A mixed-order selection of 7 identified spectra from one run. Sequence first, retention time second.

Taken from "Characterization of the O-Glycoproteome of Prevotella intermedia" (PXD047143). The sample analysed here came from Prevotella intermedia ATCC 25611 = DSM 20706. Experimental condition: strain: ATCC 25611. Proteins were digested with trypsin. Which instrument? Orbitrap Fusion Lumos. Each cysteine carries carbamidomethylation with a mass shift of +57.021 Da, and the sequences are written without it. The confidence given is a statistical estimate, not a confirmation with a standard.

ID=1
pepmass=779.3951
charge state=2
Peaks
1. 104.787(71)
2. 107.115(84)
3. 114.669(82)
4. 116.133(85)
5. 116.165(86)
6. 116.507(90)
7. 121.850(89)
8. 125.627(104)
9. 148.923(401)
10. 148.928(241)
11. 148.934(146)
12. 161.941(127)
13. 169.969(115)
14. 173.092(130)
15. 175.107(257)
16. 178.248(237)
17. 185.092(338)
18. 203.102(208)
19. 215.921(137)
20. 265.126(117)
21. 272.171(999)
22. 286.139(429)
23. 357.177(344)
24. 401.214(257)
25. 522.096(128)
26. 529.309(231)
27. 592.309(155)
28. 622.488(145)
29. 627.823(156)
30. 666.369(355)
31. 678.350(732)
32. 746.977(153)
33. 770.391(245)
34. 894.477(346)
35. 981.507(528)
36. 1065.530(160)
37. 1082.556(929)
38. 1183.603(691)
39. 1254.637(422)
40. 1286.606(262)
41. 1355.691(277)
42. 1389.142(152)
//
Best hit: TTTATTSDLHKEPR (99%)
Identified fragments: 272.17 is y2, 401.21 is y3, 529.31 is y4, 666.37 is y5, 894.48 is y7, 981.51 is y8, 1082.56 is y9, 1183.60 is y10, 592.31 is y10²⁺, 1254.64 is y11, 627.82 is y11²⁺, 1355.69 is y12, 678.35 is y12²⁺, 203.10 is b2, 1065.53 is y9-NH3, 185.09 is b2-H2O, 286.14 is b3-H2O, 357.18 is b4-H2O, 175.11 is a2, 770.39 is prec-H2O²⁺, 173.09 is TA internal
tR = 19.2 min

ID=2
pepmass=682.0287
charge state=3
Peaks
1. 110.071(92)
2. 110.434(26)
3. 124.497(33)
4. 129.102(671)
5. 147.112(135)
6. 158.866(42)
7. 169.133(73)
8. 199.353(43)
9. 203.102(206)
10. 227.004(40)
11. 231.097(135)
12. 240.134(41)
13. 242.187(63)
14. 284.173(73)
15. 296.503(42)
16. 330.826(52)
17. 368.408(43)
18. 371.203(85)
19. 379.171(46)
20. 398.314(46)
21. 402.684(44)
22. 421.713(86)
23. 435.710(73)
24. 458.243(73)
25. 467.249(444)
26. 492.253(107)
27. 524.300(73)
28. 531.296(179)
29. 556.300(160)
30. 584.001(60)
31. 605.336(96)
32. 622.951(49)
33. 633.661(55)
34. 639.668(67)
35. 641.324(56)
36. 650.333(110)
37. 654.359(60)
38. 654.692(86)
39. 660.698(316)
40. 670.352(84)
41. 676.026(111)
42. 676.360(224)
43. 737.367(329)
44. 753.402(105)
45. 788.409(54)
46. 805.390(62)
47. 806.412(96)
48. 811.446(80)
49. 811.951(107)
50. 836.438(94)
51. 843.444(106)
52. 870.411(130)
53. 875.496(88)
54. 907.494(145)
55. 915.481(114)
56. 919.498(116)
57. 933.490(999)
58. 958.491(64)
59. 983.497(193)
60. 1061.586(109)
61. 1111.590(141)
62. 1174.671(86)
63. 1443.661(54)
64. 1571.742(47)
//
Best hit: TEKNM(+15.99)HLLKPVSAHASHK (99%)
Identified fragments: 147.11 is y1, 284.17 is y2, 371.20 is y3, 650.33 is y6, 737.37 is y7, 836.44 is y8, 933.49 is y9, 467.25 is y9²⁺, 1061.59 is y10, 531.30 is y10²⁺, 1174.67 is y11, 843.44 is y15²⁺, 907.49 is y16²⁺, 605.34 is y16³⁺, 231.10 is b2, 379.17 is b6²⁺, 870.41 is b7, 435.71 is b7²⁺, 983.50 is b8, 492.25 is b8²⁺, 1111.59 is b9, 556.30 is b9²⁺, 654.36 is b11²⁺, 129.10 is y1-H2O, 915.48 is y9-H2O, 458.24 is y9-H2O²⁺, 811.45 is y15-CH4SO²⁺, 875.50 is y16-CH4SO²⁺, 806.41 is b7-CH4SO, 919.50 is b8-CH4SO, 203.10 is a2, 660.70 is prec-CH4SO³⁺, 676.03 is prec-H2O³⁺, 676.36 is prec-NH3³⁺, 242.19 is LK internal, 110.07 is H immonium, 811.95 is y15-CH4SO²⁺ 13C
tR = 20.8 min

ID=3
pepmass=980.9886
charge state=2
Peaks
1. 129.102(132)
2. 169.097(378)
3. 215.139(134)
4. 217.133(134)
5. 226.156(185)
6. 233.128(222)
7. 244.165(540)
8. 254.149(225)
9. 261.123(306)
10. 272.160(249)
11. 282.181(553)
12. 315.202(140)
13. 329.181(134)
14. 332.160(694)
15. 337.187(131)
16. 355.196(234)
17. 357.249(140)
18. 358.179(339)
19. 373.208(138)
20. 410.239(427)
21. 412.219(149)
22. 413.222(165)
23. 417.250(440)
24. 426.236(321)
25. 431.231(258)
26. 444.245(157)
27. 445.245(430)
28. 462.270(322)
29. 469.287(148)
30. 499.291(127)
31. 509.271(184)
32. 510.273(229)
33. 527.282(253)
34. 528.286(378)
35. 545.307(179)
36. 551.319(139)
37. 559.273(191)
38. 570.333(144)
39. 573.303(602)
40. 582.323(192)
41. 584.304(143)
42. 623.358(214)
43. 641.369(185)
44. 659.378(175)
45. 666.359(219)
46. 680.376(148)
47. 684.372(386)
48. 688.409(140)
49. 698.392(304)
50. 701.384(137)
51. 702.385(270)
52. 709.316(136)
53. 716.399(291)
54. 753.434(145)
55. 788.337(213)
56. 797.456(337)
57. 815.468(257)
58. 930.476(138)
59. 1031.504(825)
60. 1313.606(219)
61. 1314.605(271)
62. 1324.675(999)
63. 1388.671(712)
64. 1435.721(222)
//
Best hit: YPALQPLM(+15.99)PFIDDEAPK (99%)
Identified fragments: 244.17 is y2, 315.20 is y3, 444.25 is y4, 559.27 is y5, 1031.50 is y9, 1388.67 is y12, 261.12 is b2, 332.16 is b3, 445.25 is b4, 573.30 is b5, 930.48 is b8, 129.10 is y1-H2O, 226.16 is y2-H2O, 426.24 is y4-H2O, 1324.68 is y12-CH4SO, 233.13 is a2, 417.25 is a4, 545.31 is a5, 282.18 is PAL internal, 358.18 is PLM(+15.99) internal, 410.24 is PALQ internal
tR = 50.0 min

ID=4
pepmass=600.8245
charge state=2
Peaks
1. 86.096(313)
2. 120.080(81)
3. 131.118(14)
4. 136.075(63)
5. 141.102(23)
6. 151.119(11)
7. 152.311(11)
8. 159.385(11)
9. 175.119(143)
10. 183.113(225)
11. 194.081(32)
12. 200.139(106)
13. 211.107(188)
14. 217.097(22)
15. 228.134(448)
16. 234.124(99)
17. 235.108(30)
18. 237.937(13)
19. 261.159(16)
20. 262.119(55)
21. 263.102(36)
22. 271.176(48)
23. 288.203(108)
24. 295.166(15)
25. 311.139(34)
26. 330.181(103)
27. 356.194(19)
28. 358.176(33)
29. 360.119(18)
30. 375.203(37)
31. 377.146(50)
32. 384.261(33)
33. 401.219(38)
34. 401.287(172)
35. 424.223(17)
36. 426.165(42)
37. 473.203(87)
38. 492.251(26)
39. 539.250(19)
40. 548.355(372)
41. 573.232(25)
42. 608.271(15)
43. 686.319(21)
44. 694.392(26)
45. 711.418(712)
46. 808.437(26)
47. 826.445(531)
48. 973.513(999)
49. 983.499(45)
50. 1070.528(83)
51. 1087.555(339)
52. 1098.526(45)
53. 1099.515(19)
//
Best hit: LNFDYFILR (99%)
Identified fragments: 175.12 is y1, 288.20 is y2, 401.29 is y3, 548.36 is y4, 711.42 is y5, 826.45 is y6, 973.51 is y7, 1087.56 is y8, 228.13 is b2, 375.20 is b3, 271.18 is y2-NH3, 384.26 is y3-NH3, 694.39 is y5-NH3, 808.44 is y6-H2O, 1070.53 is y8-NH3, 211.11 is b2-NH3, 358.18 is b3-NH3, 473.20 is b4-NH3, 200.14 is a2, 234.12 is NF-CO internal, 235.11 is FD-CO internal, 261.16 is FI internal, 262.12 is NF internal, 263.10 is FD internal, 311.14 is YF internal, 377.15 is NFD internal, 424.22 is YFI internal, 426.17 is FDY internal, 539.25 is DYFI internal, 573.23 is FDYF internal, 86.10 is L/I immonium, 120.08 is F immonium, 136.08 is Y immonium
tR = 52.3 min

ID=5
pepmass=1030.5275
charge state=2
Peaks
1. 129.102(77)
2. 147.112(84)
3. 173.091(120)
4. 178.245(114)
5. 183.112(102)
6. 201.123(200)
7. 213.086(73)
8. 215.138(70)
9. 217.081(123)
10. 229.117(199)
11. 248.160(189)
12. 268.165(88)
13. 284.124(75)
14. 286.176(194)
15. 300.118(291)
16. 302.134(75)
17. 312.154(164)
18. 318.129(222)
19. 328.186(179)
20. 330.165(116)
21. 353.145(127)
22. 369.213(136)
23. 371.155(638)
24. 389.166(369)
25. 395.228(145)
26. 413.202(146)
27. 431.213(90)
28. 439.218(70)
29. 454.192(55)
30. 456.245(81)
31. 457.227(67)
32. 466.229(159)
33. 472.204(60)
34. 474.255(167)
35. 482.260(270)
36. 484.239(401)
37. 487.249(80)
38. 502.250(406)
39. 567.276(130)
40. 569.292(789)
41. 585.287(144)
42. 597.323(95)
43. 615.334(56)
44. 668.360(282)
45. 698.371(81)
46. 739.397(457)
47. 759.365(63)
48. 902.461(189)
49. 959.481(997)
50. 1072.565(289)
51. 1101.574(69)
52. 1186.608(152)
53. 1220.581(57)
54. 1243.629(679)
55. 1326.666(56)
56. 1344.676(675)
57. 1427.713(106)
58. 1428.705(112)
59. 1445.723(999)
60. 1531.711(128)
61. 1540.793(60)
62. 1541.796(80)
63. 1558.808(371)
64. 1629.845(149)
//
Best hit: ISETALTTGNIGYAVSSFTK (99%)
Identified fragments: 147.11 is y1, 248.16 is y2, 395.23 is y3, 482.26 is y4, 569.29 is y5, 668.36 is y6, 739.40 is y7, 902.46 is y8, 959.48 is y9, 1072.57 is y10, 1186.61 is y11, 1243.63 is y12, 1344.68 is y13, 1445.72 is y14, 1558.81 is y15, 1629.85 is y16, 201.12 is b2, 330.17 is b3, 431.21 is b4, 502.25 is b5, 615.33 is b6, 1101.57 is b11, 129.10 is y1-H2O, 1326.67 is y13-H2O, 1427.71 is y14-H2O, 1428.71 is y14-NH3, 1540.79 is y15-H2O, 183.11 is b2-H2O, 312.15 is b3-H2O, 413.20 is b4-H2O, 484.24 is b5-H2O, 597.32 is b6-H2O, 698.37 is b7-H2O, 474.26 is a5, 173.09 is TA internal, 215.14 is LT internal, 217.08 is SE internal, 268.17 is TAL-H2O internal, 284.12 is ETA-H2O internal, 286.18 is TAL internal, 300.12 is SET-H2O internal, 302.13 is ETA internal, 318.13 is SET internal, 389.17 is SETA internal, 1541.80 is y15-H2O 13C
tR = 48.3 min

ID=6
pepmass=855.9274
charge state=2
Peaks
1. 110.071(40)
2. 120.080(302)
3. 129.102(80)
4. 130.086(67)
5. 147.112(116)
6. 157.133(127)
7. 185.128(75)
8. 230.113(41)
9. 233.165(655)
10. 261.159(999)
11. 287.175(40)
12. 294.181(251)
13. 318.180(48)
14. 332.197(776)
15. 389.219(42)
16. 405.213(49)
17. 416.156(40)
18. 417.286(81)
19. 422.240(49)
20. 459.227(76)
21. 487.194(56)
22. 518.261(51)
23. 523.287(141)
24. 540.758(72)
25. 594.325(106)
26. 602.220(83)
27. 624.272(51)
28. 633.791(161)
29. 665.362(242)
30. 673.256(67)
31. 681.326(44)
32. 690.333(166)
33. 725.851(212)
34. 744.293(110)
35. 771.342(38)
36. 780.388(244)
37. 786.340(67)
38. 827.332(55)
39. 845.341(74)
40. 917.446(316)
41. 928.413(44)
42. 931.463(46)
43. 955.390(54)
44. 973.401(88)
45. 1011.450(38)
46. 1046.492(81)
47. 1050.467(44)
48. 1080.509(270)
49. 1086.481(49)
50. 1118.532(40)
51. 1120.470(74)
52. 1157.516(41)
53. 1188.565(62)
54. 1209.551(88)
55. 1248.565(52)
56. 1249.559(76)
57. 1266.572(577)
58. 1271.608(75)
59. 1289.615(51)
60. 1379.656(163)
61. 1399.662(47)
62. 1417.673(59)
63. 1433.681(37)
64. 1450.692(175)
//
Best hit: FLAIGEYHDAATQFK (99%)
Identified fragments: 147.11 is y1, 294.18 is y2, 422.24 is y3, 523.29 is y4, 594.33 is y5, 665.36 is y6, 780.39 is y7, 917.45 is y8, 459.23 is y8²⁺, 1080.51 is y9, 540.76 is y9²⁺, 1209.55 is y10, 1266.57 is y11, 633.79 is y11²⁺, 1379.66 is y12, 690.33 is y12²⁺, 1450.69 is y13, 725.85 is y13²⁺, 261.16 is b2, 332.20 is b3, 931.46 is b8, 1046.49 is b9, 1188.57 is b11, 1289.62 is b12, 1417.67 is b13, 129.10 is y1-H2O, 130.09 is y1-NH3, 405.21 is y3-NH3, 1248.57 is y11-H2O, 681.33 is y12-H2O²⁺, 1271.61 is b12-H2O, 1399.66 is b13-H2O, 233.17 is a2, 157.13 is LA-CO internal, 185.13 is LA internal, 230.11 is TQ internal, 416.16 is YHD internal, 487.19 is GEYH internal, 110.07 is H immonium, 120.08 is F immonium, 1249.56 is y11-H2O 13C
tR = 38.5 min

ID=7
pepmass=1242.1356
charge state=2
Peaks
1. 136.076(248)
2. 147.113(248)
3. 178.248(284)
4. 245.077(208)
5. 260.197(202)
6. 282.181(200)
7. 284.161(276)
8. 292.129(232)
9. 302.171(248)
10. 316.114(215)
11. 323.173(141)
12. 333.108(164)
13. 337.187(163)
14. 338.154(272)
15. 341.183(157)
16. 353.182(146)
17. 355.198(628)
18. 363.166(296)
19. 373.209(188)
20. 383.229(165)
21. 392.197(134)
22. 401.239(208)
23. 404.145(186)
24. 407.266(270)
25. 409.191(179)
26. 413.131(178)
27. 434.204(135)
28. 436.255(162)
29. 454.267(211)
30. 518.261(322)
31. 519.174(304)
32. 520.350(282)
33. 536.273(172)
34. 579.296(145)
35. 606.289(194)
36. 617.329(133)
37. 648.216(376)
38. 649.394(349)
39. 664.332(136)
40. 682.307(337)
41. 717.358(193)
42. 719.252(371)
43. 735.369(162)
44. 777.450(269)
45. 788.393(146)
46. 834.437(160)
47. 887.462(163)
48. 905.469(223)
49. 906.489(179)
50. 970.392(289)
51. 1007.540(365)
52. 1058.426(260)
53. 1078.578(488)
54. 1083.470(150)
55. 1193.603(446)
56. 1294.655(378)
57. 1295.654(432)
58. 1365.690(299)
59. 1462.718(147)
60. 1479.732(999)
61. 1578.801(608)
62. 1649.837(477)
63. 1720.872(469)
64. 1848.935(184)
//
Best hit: VSLTAYQAAVNATDATEQELFLK (99%)
Identified fragments: 147.11 is y1, 260.20 is y2, 407.27 is y3, 520.35 is y4, 649.39 is y5, 777.45 is y6, 906.49 is y7, 1007.54 is y8, 1078.58 is y9, 1193.60 is y10, 1294.66 is y11, 1365.69 is y12, 1479.73 is y13, 1578.80 is y14, 1649.84 is y15, 1720.87 is y16, 1848.94 is y17, 401.24 is b4, 834.44 is b8, 905.47 is b9, 1462.72 is y13-NH3, 282.18 is b3-H2O, 383.23 is b4-H2O, 454.27 is b5-H2O, 617.33 is b6-H2O, 887.46 is b9-H2O, 284.16 is SLT-H2O internal, 292.13 is YQ internal, 302.17 is SLT internal, 363.17 is AYQ internal, 373.21 is SLTA internal, 434.20 is AYQA internal, 518.26 is QELF internal, 136.08 is Y immonium, 1295.65 is y11 13C
tR = 54.5 min